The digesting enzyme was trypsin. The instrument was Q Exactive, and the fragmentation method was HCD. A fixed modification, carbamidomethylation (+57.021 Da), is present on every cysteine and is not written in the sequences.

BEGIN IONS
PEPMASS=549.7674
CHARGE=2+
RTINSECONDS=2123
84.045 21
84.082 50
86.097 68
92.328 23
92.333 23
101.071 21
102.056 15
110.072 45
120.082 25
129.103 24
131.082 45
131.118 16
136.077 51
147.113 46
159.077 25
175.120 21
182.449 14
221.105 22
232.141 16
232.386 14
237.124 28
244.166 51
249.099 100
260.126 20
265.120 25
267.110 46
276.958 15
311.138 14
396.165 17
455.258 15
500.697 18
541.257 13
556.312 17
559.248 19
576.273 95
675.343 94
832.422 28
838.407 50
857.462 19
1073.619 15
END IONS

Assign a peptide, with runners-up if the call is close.
#1 EHFETPNPK (99%)

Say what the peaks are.
- 249.10: b2-18
- 244.17: y2
- 84.08: K-17 immonium
- 147.11: y1
- 267.11: b2
- 110.07: H immonium
- 832.42: y7
- 120.08: F immonium
- 129.10: y1-18
- 84.05: E-18 immonium
- 556.31: y5
- 396.17: b3-18
- 455.26: y4
- 102.06: a1
- 541.26: parent-17^2+
Further peaks fit a co-eluting peptide: SATYVNTEGR (2+), giving b2 159.08, y1 175.12, y2 232.14, b3 260.13, y5 576.27, y6 675.34, y7 838.41